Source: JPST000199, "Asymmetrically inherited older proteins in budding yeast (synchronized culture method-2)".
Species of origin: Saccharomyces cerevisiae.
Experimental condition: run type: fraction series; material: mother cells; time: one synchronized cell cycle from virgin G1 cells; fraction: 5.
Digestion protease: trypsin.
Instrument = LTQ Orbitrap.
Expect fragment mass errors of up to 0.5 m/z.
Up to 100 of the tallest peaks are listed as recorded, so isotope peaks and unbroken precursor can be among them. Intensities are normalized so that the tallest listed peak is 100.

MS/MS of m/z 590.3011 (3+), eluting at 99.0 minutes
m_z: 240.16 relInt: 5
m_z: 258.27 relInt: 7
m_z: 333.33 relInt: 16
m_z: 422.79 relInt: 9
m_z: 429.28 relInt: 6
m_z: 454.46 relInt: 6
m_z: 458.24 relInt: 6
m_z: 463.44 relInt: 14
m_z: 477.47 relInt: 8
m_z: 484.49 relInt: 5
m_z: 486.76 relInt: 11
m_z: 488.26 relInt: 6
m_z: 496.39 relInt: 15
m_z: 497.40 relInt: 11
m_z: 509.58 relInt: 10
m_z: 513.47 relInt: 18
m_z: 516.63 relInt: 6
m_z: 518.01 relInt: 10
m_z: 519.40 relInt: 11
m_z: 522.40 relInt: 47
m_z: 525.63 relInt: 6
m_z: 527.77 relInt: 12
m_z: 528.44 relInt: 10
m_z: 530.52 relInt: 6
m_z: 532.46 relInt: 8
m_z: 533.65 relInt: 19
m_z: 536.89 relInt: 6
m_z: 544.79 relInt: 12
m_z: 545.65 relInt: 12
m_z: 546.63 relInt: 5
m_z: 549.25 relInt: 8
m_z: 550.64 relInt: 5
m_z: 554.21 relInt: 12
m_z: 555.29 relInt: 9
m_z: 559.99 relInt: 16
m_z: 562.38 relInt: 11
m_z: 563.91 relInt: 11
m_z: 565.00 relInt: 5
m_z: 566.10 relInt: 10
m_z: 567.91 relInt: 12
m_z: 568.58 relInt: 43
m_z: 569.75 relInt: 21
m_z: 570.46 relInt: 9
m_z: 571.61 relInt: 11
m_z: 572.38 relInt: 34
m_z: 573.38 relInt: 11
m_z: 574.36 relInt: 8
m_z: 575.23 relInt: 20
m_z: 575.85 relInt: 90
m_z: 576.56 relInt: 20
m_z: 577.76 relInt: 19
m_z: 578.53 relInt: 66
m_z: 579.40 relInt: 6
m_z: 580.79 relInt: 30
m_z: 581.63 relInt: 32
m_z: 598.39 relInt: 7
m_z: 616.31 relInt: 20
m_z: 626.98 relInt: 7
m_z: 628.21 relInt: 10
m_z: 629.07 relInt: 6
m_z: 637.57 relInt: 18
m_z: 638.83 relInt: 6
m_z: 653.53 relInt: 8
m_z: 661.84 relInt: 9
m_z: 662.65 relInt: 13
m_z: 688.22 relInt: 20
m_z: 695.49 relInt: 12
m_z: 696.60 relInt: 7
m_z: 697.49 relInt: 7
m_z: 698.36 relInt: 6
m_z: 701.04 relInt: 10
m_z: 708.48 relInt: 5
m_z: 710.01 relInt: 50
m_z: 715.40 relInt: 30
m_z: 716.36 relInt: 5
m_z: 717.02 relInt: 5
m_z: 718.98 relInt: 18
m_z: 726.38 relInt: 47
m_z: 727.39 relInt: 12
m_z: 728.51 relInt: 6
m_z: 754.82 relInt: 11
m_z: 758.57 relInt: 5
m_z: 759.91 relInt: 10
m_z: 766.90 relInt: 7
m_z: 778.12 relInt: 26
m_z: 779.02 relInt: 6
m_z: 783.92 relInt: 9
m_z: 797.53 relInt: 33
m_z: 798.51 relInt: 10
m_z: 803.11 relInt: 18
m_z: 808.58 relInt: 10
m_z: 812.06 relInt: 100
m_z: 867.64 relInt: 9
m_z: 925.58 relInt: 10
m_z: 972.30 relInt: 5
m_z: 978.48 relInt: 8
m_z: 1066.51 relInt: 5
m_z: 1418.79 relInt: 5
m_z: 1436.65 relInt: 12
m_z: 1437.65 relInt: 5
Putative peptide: QFAVVAVEQAETYWK, probability 99%
Mods: none
Formula: C83H121N19O24
Calculated monoisotopic mass: 1767.8832 Da
Precursor error: -1.0 ppm
Cleavages seen: 9 of 14
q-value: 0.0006
Protein: Protein PBDC1 homolog (YPL225W, Q08971)
Position in protein: 18-32
Taxon: Saccharomyces cerevisiae
Identified fragments: b(14)(2+) at 812.06; b(13)-H2O(2+) at 710.01; y(5) at 726.38; b(10)(2+) at 522.40; y(6) at 797.53; b(7) at 715.40; b(6) at 616.31; b(14)-H2O(2+) at 803.11; b(10)-H2O(2+) at 513.47; b(12)(2+) at 637.57; b(13)(2+) at 718.98; y(2) at 333.33; y(3) at 496.39; y(7)(2+) at 463.44; y(11)(2+) at 662.65; b(13) at 1436.65; y(5) 13C at 727.39; y(8)(2+) at 527.77; b(9)(2+) at 486.76; y(7) at 925.58; y(6) 13C at 798.51; b(8)(2+) at 422.79; b(6)-H2O at 598.39; b(2)-H2O at 258.27; b(4)-NH3 at 429.28; b(7) 13C at 716.36; b(13) 13C at 1437.65; y(5)-H2O at 708.48; b(13)-H2O at 1418.79